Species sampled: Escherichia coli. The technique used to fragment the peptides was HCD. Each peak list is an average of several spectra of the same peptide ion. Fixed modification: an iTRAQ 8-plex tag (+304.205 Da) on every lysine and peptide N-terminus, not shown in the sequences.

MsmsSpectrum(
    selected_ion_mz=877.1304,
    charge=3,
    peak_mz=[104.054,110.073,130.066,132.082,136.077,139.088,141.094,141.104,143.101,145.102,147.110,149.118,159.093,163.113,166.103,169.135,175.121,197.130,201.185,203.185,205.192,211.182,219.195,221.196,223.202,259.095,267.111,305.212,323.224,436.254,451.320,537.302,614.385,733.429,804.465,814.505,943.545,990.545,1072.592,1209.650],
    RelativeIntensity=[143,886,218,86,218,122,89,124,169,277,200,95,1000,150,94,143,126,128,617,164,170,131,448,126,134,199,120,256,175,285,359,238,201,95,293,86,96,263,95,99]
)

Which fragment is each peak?
451.320 y1 +K, 614.385 y2 +Y, 814.505 y4 +TV, 943.545 y5 +E, 1072.592 y6 +E, 1209.650 y7 +H, 436.254 b1 +M, 537.302 b2 +T, 733.429 b4 +PV, 804.465 b5 +A, 990.545 b6 +W, 169.135 int PV-CO, 197.130 int PV, 259.095 int EE, 267.111 int HE, 104.054 immonium M, 110.073 immonium H, 136.077 immonium Y, 159.093 immonium W, 305.212 intact tag

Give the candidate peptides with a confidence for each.
MTPVAWWMLHEETVYK
Probability: 99%
Other candidates: n/a

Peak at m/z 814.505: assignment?
The annotation at m/z 814.505 is y4, which stands for the last 4 residues (TVYK), charge 1+.